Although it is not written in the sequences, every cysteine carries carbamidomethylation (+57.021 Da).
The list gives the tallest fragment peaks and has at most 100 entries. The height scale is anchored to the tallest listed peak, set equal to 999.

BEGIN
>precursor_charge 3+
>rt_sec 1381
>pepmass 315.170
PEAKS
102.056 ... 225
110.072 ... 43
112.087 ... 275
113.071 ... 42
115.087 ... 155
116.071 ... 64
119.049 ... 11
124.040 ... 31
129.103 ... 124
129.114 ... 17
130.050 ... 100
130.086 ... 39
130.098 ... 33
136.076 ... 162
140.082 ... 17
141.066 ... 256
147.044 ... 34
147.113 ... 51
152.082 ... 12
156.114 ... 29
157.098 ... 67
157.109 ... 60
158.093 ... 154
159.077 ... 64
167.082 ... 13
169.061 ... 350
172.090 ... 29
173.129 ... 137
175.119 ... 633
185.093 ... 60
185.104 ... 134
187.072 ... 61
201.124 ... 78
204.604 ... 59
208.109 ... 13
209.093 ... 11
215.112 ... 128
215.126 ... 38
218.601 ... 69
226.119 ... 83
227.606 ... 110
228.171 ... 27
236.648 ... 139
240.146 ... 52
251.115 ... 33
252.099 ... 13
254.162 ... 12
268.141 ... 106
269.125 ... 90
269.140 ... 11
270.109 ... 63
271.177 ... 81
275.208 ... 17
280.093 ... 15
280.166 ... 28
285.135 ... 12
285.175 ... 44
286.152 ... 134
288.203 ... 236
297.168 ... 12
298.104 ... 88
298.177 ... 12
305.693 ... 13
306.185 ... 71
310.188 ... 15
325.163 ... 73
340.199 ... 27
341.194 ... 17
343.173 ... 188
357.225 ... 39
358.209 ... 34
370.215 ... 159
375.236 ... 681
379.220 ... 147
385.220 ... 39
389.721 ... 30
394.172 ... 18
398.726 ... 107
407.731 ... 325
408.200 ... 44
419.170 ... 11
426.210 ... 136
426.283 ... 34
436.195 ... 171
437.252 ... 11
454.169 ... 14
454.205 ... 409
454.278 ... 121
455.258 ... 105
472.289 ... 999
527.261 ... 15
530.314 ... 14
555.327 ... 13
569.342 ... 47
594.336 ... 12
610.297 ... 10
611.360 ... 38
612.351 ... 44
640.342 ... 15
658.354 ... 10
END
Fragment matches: 175.119 [y1+ +R], 288.203 [y2+ +L], 375.236 [y3+ +S], 472.289 [y4+ +P], 236.648 [y4++], 379.220 [y6++ +ER], 407.731 [y7++ +G], 187.072 [b2+ +EG], 285.135 [b5++ +ERP], 157.109 [y1-H2O+], 158.093 [y1-NH3+], 271.177 [y2-NH3+], 357.225 [y3-H2O+], 358.209 [y3-NH3+], 454.278 [y4-H2O+], 455.258 [y4-NH3+], 611.360 [y5-NH3+], 305.693 [y5-H2O++], 306.185 [y5-NH3++], 370.215 [y6-H2O++], 398.726 [y7-H2O++], 169.061 [b2-H2O+], 298.104 [b3-H2O+], 454.205 [b4-H2O+], 227.606 [b4-H2O++], 102.056 [a1+], 159.077 [a2+], 157.098 [PS-CO internal], 167.082 [PS-H2O internal], 173.129 [SL-CO internal], 185.093 [PS internal], 201.124 [SL internal], 254.162 [RP internal], 268.141 [ER-H2O internal], 280.166 [PSL-H2O internal], 286.152 [ER internal], 298.177 [PSL internal], 325.163 [GER-H2O internal], 341.194 [RPS internal], 343.173 [GER internal], 112.087 [imm R-NH3], 129.114 [imm R]
Rank 1: EGERPSLR [0.98]
Theoretical neutral mass: 942.4883 Da | Matched intensity: 70% | Bonds covered: 6 of 7 | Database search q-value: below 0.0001

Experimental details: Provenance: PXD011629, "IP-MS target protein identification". Sample details: material: SDS-PAGE gel band of immunoprecipitate; treatment: immunoprecipitation with monoclonal antibody; extract: antibody pull-down, in-gel digest. The peptides come from proteins digested with trypsin. Fragmentation technique: HCD.